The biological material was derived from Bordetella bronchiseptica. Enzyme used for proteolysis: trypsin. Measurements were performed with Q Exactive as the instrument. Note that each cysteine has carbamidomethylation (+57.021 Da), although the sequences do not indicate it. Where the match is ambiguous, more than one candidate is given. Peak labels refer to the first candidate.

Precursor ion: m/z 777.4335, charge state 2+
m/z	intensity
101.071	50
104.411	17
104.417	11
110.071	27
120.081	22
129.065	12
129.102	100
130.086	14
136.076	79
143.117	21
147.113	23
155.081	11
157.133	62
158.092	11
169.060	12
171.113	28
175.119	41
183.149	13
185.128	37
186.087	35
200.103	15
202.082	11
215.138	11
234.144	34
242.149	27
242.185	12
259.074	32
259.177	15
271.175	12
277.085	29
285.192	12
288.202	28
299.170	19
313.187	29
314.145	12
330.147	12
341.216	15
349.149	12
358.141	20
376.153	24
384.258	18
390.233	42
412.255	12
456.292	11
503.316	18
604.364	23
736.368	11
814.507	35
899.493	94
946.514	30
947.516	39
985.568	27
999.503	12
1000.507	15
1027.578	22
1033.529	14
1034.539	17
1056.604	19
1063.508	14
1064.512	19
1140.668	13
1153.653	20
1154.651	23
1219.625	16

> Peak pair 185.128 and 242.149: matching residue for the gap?
The difference is 57.021, which corresponds to glycine (G), residue mass 57.021.

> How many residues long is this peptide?
16 residues long.

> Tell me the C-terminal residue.
Lysine (K).

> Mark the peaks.
147.11 -> y1 | 234.14 -> y2 | 390.23 -> y4 | 503.32 -> y5 | 604.36 -> y6 | 814.51 -> y8 | 985.57 -> y10 | 1056.60 -> y11 | 185.13 -> b2 | 242.15 -> b3 | 129.10 -> y1-H2O | 130.09 -> y1-NH3 | 157.13 -> a2 | 299.17 -> int(IGQ) | 314.15 -> int(GQQ) | 101.07 -> immonium Q

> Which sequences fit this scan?
AIGQQAGNPITIGVSK
Certainty: high

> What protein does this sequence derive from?
LPS ABC transporter, LPS-binding protein LptC (lptC, A0ABR4RLP9), residues 87 to 102.

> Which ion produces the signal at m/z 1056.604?
The peak at m/z 1056.604 is y11: the last 11 residues (AGNPITIGVSK), charge 1+.